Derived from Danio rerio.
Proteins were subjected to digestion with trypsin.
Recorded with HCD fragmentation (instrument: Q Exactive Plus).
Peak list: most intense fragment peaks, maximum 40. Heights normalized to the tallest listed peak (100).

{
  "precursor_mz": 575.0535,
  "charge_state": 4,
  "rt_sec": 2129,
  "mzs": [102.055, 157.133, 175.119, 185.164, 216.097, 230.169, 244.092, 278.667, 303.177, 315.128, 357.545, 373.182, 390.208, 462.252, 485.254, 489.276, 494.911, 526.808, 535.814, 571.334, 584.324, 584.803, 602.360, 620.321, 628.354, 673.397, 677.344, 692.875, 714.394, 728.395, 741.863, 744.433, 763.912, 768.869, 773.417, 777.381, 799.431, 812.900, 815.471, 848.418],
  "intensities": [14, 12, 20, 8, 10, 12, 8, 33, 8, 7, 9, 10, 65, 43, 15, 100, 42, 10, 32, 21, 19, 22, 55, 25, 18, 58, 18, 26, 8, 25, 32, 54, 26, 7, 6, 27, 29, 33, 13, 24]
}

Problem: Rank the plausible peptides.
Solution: [+229.1629]-GES[+79.9663]VEK[+229.1629]ANEAAALVSQR (confidence 99%)

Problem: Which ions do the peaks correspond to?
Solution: 102.06 = immonium E, 175.12 = y1, 216.10 = SQ internal, 230.17 = tag ion, 244.09 = NE internal, 303.18 = y2, 315.13 = ANE internal, 373.18 = y3-NH3, 390.21 = y3, 485.25 = b3-H3PO4, 489.28 = y4, 535.81 = b6-H3PO4^2, 571.33 = b7-H3PO4^2, 584.32 = b4-H3PO4, 584.80 = b6^2, 602.36 = y5, 620.32 = b7^2, 628.35 = b8-H3PO4^2, 673.40 = y6, 677.34 = b8^2, 692.88 = b9-H3PO4^2, 728.40 = b10-H3PO4^2, 741.86 = b9^2, 744.43 = y7, 763.91 = b11-H3PO4^2, 768.87 = b10-NH3^2, 777.38 = b10^2, 799.43 = b12-H3PO4^2, 812.90 = b11^2, 815.47 = y8, 848.42 = b12^2

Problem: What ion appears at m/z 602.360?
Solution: m/z: 602.360 | Ion: y5 | Description: the last 5 residues (LVSQR), charge 1+

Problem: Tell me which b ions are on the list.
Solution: b6, b7, b8, b9, b10, b11 and b12.